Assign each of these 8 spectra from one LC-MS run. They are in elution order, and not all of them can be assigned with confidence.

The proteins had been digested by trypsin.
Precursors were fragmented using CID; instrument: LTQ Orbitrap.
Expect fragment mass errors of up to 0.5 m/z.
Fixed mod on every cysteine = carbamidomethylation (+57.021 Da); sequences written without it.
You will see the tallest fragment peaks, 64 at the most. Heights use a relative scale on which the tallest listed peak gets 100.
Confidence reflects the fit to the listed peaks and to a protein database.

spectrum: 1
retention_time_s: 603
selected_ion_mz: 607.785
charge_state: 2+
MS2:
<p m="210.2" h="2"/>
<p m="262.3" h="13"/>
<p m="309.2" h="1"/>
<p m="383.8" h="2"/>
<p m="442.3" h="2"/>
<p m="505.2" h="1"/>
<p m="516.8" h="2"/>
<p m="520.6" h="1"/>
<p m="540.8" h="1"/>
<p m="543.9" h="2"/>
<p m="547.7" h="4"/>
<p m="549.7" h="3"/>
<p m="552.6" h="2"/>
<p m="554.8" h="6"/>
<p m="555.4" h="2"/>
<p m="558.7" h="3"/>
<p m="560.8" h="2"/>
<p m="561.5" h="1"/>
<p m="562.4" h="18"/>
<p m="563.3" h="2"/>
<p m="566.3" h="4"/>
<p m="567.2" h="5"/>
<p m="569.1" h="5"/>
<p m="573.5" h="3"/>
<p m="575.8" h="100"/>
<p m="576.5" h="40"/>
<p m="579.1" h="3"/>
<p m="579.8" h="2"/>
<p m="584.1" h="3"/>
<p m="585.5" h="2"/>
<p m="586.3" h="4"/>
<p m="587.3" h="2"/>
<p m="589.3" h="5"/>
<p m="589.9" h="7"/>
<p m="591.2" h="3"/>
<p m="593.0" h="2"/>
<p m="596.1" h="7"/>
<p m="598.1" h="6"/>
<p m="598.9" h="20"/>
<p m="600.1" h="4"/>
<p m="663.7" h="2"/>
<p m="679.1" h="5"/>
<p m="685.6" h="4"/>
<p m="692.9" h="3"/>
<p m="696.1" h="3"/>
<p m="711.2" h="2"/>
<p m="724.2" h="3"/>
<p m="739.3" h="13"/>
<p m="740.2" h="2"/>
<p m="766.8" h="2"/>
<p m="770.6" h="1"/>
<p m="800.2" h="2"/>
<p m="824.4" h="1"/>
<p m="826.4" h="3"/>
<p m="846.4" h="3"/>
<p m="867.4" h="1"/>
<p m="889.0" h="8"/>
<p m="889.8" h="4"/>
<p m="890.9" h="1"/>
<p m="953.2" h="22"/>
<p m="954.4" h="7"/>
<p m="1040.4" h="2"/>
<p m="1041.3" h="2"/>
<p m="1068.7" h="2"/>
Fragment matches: 262.3 is y2 +SR, 953.2 is b9, 1040.4 is b10 +S, 846.4 is y8-NH3, 579.1 is b6-H2O, 598.9 is p-H2O++, 1041.3 is b10 M+1
Peptide call: M[Oxidation]GFGSTRAESR
Certainty: fairly high, 90%

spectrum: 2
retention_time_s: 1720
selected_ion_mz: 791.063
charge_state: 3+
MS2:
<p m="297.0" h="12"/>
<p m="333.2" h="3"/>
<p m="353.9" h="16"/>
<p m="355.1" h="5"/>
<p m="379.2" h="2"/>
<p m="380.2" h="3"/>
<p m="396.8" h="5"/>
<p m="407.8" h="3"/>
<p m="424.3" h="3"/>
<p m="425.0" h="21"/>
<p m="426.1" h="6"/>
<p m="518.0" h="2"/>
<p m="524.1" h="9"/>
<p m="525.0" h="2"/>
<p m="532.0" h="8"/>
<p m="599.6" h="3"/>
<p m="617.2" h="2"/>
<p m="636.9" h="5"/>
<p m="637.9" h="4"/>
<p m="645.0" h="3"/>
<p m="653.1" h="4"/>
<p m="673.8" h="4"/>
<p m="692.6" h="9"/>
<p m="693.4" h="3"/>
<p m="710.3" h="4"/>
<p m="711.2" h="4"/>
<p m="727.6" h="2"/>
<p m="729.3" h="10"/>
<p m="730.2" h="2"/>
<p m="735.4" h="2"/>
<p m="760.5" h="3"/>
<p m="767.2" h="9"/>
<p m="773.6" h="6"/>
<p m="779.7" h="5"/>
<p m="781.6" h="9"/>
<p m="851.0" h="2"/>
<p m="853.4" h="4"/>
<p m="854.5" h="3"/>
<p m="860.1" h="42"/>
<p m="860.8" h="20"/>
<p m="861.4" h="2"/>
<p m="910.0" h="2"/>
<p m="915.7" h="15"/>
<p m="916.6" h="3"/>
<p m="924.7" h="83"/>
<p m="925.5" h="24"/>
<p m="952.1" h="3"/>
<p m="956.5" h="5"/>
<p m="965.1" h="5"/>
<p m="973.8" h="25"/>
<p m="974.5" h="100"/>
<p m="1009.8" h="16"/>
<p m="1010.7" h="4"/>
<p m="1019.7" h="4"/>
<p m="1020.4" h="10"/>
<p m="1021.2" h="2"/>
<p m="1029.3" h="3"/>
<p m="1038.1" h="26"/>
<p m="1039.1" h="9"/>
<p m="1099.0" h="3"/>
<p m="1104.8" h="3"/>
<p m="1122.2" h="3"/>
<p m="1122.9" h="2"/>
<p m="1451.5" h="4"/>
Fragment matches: 297.0 is y4++, 353.9 is y5++ +L, 645.0 is y10++, 974.5 is y16++, 853.4 is b8-H2O, 854.5 is b8-H2O M+1
Peptide call: FGFAPGM[Oxidation]FDPTHGRMLFWIK
Certainty: fairly high, 85%
Alternative assignments: something else (very low, 15%)

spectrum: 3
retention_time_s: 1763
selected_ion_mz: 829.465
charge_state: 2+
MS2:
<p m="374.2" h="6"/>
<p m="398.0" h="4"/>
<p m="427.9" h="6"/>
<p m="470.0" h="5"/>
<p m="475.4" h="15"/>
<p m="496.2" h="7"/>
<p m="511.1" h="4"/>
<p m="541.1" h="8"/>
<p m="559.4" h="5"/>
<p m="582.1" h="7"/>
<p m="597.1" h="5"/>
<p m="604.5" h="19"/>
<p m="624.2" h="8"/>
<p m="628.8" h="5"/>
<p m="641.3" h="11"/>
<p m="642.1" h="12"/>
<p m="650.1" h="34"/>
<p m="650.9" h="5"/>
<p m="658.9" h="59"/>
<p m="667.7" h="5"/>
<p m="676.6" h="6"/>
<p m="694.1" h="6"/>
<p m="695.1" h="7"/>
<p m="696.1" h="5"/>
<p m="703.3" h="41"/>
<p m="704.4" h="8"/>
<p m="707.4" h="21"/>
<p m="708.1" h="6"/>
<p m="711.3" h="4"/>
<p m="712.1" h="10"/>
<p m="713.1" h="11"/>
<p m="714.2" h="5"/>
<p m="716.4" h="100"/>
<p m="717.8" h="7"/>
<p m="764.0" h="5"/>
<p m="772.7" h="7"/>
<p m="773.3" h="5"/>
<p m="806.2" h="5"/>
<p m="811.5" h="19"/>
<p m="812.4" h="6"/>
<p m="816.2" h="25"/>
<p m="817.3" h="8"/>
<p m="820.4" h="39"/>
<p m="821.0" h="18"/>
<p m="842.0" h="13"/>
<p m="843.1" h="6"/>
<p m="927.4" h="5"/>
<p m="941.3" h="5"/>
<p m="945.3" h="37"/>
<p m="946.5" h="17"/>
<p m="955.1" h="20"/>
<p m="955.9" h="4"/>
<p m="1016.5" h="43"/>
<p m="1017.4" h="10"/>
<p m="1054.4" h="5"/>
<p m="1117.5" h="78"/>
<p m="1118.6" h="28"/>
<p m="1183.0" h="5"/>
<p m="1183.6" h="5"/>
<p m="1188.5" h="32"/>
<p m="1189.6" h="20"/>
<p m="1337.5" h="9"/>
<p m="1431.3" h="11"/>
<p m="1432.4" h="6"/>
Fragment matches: 641.3 is y7, 712.1 is y8 +A, 811.5 is y9 +V, 1054.4 is y12 +VGS, 650.1 is y14++ +M[Oxidation]P, 604.5 is b5, 703.3 is b6 +V, 624.2 is y7-NH3, 1337.5 is b14-H2O, 820.4 is p-H2O++, 704.4 is b6 M+1, 812.4 is y9 M+1
Peptide call: VFLM[Oxidation]PVGSVAGIAPGAR
Certainty: fairly high, 90%

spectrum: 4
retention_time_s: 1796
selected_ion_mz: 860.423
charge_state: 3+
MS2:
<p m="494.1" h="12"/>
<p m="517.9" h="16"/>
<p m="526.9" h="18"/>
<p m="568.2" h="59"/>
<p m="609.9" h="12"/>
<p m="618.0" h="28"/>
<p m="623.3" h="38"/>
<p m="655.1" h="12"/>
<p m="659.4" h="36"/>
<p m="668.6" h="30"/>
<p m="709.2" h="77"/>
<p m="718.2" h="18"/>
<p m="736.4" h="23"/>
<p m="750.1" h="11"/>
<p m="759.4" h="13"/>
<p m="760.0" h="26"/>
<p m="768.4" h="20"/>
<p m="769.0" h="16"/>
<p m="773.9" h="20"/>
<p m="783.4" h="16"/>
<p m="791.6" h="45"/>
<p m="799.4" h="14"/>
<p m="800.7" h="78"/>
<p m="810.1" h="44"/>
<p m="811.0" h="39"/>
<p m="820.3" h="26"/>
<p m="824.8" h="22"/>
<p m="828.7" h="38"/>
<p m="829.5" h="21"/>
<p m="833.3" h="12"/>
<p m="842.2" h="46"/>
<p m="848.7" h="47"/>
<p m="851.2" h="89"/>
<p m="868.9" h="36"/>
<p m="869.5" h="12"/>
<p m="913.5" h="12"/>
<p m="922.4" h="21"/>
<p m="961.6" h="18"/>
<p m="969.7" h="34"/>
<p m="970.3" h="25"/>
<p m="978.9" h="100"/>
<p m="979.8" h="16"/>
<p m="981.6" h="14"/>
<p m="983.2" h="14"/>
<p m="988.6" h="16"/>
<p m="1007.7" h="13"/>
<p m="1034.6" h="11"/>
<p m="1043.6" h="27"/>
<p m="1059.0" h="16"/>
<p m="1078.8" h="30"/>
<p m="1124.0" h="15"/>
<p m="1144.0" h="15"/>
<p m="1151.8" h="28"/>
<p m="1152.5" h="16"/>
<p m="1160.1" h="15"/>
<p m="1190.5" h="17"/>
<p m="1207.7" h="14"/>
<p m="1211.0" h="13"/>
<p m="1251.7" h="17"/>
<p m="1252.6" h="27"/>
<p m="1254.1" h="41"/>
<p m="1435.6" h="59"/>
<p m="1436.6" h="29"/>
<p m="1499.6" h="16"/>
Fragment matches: 494.1 is y4, 799.4 is y7 +FSA, 1190.5 is y22++, 981.6 is b9, 526.9 is b10++ +A, 1043.6 is b20++, 1152.5 is b22++ +SM, 1034.6 is b10-H2O or b20-H2O++
Peptide call: TVDLPETPKAAAQNMNVFSASMEK
Certainty: very low, 30%
Alternative assignments: something else (medium, 70%)

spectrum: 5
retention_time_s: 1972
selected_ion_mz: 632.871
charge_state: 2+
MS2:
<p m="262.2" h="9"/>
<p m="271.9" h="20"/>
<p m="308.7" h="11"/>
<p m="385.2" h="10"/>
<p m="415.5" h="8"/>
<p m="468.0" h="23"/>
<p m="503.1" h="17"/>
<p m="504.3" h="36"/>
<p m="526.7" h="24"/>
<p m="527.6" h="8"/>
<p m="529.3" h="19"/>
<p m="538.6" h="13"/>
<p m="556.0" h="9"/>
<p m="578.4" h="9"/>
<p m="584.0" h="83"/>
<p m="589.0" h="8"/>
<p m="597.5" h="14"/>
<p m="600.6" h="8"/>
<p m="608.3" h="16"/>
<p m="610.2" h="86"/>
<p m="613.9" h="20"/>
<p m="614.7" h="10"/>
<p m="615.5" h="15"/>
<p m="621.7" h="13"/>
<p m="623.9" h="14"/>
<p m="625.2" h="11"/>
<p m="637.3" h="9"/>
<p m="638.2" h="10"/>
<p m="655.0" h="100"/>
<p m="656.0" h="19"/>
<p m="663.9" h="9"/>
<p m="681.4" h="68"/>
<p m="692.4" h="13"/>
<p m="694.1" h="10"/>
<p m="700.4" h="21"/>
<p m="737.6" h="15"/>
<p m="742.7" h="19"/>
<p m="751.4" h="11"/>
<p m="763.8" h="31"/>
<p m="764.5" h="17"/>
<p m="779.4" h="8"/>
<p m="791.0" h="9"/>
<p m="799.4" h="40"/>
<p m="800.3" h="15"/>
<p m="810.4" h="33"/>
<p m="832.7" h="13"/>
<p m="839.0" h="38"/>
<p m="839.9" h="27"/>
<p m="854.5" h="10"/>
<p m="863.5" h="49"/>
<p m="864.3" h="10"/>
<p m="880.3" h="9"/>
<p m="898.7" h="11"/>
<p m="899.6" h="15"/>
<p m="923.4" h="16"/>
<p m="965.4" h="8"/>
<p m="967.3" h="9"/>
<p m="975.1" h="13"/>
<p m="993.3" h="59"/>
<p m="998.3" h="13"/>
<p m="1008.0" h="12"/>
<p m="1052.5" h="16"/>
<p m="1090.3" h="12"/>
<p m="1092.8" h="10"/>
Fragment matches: nothing assigned
Peptide call: no confident match

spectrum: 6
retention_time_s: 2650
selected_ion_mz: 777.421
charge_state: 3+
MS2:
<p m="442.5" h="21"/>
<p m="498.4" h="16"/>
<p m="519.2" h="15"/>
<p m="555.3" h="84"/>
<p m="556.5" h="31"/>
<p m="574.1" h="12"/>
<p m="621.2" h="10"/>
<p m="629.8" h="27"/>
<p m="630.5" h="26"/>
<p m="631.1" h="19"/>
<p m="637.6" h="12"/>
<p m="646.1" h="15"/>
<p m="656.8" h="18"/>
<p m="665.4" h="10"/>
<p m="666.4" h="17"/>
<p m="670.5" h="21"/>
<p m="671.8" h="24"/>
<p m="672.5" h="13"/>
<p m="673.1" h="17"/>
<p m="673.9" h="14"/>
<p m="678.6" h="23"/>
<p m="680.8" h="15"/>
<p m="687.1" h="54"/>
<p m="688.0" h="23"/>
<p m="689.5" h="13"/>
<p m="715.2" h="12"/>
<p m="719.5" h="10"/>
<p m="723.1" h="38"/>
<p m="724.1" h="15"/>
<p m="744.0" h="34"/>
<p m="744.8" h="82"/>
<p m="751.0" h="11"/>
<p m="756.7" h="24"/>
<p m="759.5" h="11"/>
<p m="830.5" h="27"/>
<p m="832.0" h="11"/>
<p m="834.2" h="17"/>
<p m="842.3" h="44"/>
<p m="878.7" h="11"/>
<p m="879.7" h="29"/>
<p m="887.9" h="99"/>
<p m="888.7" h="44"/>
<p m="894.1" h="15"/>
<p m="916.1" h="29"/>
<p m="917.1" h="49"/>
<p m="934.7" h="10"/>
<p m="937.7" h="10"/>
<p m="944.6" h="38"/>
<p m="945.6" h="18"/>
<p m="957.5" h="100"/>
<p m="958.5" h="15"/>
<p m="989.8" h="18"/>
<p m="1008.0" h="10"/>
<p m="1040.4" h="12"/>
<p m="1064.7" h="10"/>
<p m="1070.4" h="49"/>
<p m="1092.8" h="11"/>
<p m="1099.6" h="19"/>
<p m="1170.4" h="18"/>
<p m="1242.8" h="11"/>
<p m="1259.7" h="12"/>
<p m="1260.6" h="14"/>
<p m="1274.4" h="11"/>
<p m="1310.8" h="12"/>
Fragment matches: 555.3 is y5, 670.5 is y6 +D, 842.3 is y8 +AT, 957.5 is y9 +D, 1070.4 is y10 +I, 894.1 is y15++, 1008.0 is y17++ +ID, 1259.7 is b10, 630.5 is b10++, 687.1 is b11++ +I, 744.8 is b12++ +D, 830.5 is b14++ +AT, 887.9 is b15++ +D, 944.6 is b16++ +I, 556.5 is y5 M+1, 958.5 is y9 M+1
Peptide call: ANEIDRKWFVIDATDIPLGR isolated at M+1
Certainty: fairly high, 90%

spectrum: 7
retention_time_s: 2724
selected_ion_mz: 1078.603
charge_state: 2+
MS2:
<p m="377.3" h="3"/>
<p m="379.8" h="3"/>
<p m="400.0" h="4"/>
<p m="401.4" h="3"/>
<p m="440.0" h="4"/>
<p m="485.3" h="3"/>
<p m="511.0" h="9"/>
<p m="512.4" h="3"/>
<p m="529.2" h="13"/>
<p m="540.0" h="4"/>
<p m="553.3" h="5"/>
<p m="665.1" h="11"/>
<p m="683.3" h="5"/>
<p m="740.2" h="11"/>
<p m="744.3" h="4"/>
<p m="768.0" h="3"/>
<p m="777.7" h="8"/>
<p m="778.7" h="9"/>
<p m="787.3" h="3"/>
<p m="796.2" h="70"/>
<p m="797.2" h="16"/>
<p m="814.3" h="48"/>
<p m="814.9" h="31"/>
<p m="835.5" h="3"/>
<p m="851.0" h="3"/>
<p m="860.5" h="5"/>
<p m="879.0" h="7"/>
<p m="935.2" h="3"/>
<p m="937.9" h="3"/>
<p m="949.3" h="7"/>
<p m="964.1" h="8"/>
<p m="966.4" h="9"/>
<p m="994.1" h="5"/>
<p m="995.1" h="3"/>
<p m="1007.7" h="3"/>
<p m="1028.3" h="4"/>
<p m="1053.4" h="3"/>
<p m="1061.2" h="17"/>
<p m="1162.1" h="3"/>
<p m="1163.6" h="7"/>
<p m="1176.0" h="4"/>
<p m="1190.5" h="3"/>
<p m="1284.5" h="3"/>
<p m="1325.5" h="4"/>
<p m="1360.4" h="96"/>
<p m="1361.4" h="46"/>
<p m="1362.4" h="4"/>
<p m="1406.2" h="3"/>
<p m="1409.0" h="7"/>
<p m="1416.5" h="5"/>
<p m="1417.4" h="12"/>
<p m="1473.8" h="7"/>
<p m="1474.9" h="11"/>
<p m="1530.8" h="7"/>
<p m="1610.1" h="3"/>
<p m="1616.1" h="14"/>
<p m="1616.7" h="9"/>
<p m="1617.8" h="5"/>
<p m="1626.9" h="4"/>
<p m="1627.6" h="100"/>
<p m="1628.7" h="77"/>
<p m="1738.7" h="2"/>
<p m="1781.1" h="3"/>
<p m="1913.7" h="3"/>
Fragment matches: 740.2 is y6, 1053.4 is y10, 1190.5 is y11 +H, 1360.4 is y13 +AV, 1473.8 is y14 +L, 683.3 is b7, 796.2 is b8 +L, 966.4 is b10 +AV, 1416.5 is b15, 665.1 is b7-H2O, 400.0 is a4, 797.2 is b8 M+1, 1361.4 is y13 M+1
Peptide call: AIGWAIALAVHGAGQQRPPSR
Certainty: fairly high, 90%

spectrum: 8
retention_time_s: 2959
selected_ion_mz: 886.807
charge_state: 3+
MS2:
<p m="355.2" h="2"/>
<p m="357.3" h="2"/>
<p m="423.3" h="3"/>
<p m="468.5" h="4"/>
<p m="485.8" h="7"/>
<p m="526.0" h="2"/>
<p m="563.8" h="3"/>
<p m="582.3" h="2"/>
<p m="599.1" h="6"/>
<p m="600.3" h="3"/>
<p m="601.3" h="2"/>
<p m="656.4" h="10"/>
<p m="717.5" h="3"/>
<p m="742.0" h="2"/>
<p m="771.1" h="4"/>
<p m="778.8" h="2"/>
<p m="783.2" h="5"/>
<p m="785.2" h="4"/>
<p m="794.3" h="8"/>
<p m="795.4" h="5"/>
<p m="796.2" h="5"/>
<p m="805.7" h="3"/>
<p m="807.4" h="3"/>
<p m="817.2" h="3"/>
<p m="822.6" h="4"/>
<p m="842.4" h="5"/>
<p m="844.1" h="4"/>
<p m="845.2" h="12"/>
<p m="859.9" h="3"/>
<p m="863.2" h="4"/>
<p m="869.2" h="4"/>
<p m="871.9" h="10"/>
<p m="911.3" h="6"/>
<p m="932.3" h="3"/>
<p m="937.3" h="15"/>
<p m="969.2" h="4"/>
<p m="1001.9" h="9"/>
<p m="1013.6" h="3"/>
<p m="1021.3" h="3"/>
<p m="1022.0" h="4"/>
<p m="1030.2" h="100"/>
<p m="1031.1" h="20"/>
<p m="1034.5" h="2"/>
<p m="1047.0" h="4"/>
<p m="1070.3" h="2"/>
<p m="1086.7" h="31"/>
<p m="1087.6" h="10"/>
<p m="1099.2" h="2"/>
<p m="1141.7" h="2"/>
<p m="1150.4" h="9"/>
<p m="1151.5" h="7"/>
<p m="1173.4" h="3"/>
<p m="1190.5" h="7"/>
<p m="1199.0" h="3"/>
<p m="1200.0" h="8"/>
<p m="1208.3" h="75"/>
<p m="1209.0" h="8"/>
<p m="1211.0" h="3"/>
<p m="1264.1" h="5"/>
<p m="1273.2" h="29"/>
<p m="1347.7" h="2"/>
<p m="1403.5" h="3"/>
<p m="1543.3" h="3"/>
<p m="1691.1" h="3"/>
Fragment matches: 656.4 is y11++, 845.2 is y14++ +VYD, 937.3 is y16++ +LA, 1001.9 is y17++ +E, 1030.2 is y18++ +G, 1086.7 is y19++ +L, 1150.4 is y20++ +Q, 1208.3 is y21++ +D, 599.1 is b5, 785.2 is b7 +GE, 969.2 is b9 +LA, 1403.5 is b13, 871.9 is y15-NH3++ or y15-H2O++
Peptide call: IEDQLGELAVYDGLKSFYNLKNK isolated at M+1
Certainty: fairly high, 90%